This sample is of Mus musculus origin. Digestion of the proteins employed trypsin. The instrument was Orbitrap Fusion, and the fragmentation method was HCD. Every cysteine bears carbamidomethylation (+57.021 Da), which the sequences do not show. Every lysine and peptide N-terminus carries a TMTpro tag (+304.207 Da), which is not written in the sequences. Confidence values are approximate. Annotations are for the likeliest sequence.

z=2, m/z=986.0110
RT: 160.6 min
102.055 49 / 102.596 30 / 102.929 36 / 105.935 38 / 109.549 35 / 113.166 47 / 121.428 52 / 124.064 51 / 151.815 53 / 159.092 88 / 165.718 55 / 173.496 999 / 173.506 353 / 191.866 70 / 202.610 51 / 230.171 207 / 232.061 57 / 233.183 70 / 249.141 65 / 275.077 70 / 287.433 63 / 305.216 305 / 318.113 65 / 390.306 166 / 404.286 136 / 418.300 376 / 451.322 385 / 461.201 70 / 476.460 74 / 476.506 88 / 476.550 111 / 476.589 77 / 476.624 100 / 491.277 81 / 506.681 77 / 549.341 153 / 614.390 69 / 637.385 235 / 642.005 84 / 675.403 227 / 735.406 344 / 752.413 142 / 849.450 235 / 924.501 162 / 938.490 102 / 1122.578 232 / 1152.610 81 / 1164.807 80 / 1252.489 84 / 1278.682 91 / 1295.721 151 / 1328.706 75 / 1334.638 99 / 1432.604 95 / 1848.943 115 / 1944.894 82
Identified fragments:
- 102.055: immonium E
- 159.092: immonium W
- 305.216: cleaved tag
- 318.113: int. MAD
- 390.306: a1
- 418.300: b1
- 451.322: y1
- 549.341: b2
- 637.385: y3
- 735.406: b4
- 752.413: y4
- 849.450: b5
- 938.490: y5
- 1122.578: y7
- 1334.638: b9
Assignment: IMADNPSWDGEK, 99%
Modified residues: only the fixed ones; Molecular formula: C74[13C]14H137N17[15N]4O27S; Calculated mass: 1970.0065 Da; Explained intensity: 39%; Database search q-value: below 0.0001; Protein match: Pre-mRNA-processing-splicing factor 8 (Prpf8, Q99PV0); Position in protein: 2199-2210; Protein's organism: Mus musculus; Measured neutral mass: 1970.007 Da; Stretches of unproven order: A3-D4, P6-S7, G10-E11